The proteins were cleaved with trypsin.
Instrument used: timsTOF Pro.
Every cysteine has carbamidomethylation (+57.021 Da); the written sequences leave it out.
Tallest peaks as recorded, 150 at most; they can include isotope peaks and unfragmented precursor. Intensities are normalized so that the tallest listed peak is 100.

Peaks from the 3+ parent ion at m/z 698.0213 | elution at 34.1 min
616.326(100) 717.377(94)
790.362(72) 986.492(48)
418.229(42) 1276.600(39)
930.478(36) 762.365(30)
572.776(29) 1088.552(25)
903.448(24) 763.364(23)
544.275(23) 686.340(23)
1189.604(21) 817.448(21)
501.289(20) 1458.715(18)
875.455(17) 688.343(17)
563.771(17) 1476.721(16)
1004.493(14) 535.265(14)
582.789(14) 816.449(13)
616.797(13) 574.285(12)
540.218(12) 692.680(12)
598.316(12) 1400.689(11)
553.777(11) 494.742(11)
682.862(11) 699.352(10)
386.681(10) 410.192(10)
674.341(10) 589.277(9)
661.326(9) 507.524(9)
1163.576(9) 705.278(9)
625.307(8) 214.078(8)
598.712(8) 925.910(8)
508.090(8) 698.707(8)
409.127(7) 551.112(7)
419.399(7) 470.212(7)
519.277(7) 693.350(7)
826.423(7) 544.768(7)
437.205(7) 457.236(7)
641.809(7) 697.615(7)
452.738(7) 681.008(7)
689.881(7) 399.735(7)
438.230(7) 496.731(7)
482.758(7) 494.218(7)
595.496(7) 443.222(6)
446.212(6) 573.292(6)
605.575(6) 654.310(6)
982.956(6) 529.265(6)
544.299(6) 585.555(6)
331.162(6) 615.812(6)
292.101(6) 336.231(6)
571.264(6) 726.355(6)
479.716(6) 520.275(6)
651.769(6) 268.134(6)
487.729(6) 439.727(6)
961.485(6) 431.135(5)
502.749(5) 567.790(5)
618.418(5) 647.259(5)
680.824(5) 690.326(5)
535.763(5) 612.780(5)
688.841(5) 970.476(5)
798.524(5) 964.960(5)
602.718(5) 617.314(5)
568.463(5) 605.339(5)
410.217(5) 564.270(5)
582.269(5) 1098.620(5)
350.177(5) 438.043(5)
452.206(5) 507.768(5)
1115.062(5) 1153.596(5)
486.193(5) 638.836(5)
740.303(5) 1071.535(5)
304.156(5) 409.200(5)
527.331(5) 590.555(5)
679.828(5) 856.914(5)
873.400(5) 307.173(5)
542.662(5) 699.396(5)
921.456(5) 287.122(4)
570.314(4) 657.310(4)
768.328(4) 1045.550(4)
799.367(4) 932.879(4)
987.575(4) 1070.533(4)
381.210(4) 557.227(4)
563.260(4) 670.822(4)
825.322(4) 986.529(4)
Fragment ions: 418.23 -> y4, 519.28 -> y5 +T, 616.33 -> y6 +P, 717.38 -> y7 +T, 816.45 -> y8 +V, 930.48 -> y9 +N, 1088.55 -> y11 +TG, 1189.60 -> y12 +T, 921.46 -> y17^2, 501.29 -> b4, 661.33 -> b5 +C, 331.16 -> b5^2, 790.36 -> b6 +E, 903.45 -> b7 +I, 1004.49 -> b8 +T, 502.75 -> b8^2, 1276.60 -> b11 +TGN, 688.34 -> b12^2 +V, 1476.72 -> b13 +T, 598.32 -> y6-18, 457.24 -> y9-17^2, 970.48 -> y10-17, 1070.53 -> y11-18, 1071.54 -> y11-17, 386.68 -> b6-18^2, 443.22 -> b7-18^2, 986.49 -> b8-18, 544.28 -> b9-18^2, 572.78 -> b10-18^2, 679.83 -> b12-17^2, 1458.72 -> b13-18, 964.96 -> b18-17^2, 762.37 -> a6, 875.46 -> a7, 540.22 -> int LHCE, 688.84 -> b12^2 M+1, 763.36 -> a6 M+1
Best match: LHLHCEITTGNVTPTPSSK
Estimated confidence: 99%
Formula: C89H146N26O30S
Monoisotopic mass: 2091.0419 Da
Precursor error: +0.1 ppm
Precursor neutral mass: 2091.042 Da
Stretches of unproven order: L1-H2, L3-H4, T9-G10, P16-K19